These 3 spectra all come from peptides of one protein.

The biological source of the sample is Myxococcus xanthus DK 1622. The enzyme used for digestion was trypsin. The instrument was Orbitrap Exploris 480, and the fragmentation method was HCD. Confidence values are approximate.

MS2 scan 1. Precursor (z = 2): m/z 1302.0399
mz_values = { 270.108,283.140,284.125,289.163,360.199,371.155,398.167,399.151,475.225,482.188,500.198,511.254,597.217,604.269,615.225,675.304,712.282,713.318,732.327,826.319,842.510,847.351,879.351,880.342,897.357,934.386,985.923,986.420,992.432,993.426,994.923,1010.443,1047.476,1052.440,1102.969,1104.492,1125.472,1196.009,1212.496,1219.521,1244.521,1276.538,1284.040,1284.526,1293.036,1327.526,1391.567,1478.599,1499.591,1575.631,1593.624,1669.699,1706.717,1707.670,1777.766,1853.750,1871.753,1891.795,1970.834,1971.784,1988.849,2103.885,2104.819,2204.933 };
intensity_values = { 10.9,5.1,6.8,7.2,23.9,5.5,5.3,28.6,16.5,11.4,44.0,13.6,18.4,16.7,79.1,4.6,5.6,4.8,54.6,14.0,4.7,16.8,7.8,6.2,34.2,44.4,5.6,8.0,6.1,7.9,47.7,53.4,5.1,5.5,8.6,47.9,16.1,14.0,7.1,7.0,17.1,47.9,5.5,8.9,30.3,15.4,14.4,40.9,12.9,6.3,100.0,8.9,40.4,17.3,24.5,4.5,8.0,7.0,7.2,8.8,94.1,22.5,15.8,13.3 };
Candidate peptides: {"DPGETDPNAIDSDGDGLSDGAEDANR": "secure"}
Ions assigned: y2 = 289.163; y3 = 360.199; y4 = 475.225; y5 = 604.269; y6 = 675.304; y7 = 732.327; y8 = 847.351; y9 = 934.386; y10 = 1047.476; y11 = 1104.492; y12 = 1219.521; y13 = 1276.538; y14 = 1391.567; y15 = 1478.599; y16 = 1593.624; y17 = 1706.717; y18 = 1777.766; y19 = 1891.795; y20 = 1988.849; y20++ = 994.923; y21 = 2103.885; y21++ = 1052.440; y22 = 2204.933; y22++ = 1102.969; y24++ = 1196.009; y25++ = 1244.521; b3 = 270.108; b4 = 399.151; b5 = 500.198; b6 = 615.225; b7 = 712.282; b8 = 826.319; b9 = 897.357; b10 = 1010.443; b11 = 1125.472; b12 = 1212.496; b13 = 1327.526; b15 = 1499.591; b17 = 1669.699; b19 = 1871.753; y16-H2O = 1575.631; y20-H2O = 1970.834; y20-H2O++ = 985.923; y20-NH3++ = 986.420; b5-H2O = 482.188; b6-H2O = 597.217; b9-H2O = 879.351; b9-NH3 = 880.342; b10-H2O = 992.432; b10-NH3 = 993.426; b19-H2O = 1853.750; a4 = 371.155; parent-H2O++ = 1293.036; int(PNA) = 283.140; int(PGE) = 284.125; int(DPNA) = 398.167; int(PNAID) = 511.254

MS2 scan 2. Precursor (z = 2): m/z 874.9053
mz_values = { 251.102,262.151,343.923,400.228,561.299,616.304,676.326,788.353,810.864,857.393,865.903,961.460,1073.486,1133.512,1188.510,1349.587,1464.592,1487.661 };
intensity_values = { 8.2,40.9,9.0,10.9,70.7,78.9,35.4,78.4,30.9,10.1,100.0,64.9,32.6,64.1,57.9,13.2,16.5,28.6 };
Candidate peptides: {"KRDTDGDGLDDGLESR": "secure"}
Ions assigned: y2 = 262.151; y5 = 561.299; y6 = 676.326; y9 = 961.460; y11 = 1133.512; y13 = 1349.587; y14 = 1464.592; y15++ = 810.864; b3 = 400.228; b5 = 616.304; b7 = 788.353; b10 = 1073.486; b11 = 1188.510; b14 = 1487.661; parent-H2O++ = 865.903

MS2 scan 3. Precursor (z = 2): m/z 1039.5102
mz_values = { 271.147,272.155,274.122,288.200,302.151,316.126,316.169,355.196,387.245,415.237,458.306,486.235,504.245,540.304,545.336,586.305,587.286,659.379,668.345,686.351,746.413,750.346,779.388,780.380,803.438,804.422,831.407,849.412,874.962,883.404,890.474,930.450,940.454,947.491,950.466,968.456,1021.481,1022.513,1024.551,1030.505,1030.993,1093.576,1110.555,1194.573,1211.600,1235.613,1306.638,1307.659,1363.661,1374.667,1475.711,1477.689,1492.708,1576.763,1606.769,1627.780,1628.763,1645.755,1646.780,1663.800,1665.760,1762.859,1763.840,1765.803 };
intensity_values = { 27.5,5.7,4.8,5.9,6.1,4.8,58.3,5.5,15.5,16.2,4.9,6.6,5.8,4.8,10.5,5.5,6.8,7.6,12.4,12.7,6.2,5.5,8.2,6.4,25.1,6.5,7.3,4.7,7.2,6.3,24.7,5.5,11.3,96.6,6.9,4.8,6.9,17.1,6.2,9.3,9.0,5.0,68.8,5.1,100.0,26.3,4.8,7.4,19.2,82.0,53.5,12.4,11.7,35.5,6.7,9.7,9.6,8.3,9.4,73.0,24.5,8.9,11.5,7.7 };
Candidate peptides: {"LAMVSTTYTYGSGSNSGLLR": "secure"}
Ions assigned: y2 = 288.200; y4 = 458.306; y5 = 545.336; y6 = 659.379; y7 = 746.413; y8 = 803.438; y9 = 890.474; y10 = 947.491; y11 = 1110.555; y12 = 1211.600; y13 = 1374.667; y14 = 1475.711; y15 = 1576.763; y16 = 1663.800; y17 = 1762.859; b3 = 316.169; b4 = 415.237; y12-NH3 = 1194.573; y15-NH3++ = 780.380; y16-NH3 = 1646.780; b7-H2O = 686.351; b8-H2O = 849.412; b9-H2O = 950.466; a4 = 387.245; parent-H2O++ = 1030.505; parent-NH3++ = 1030.993; int(AMV) = 302.151

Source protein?
Lipoprotein (MXAN_0962, Q1DDQ0).

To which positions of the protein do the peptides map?
DPGETDPNAIDSDGDGLSDGAEDANR (171-196), KRDTDGDGLDDGLESR (209-224), LAMVSTTYTYGSGSNSGLLR (688-707).

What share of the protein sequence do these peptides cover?
The peptides include 62 of the 1130 residues of the protein (5%).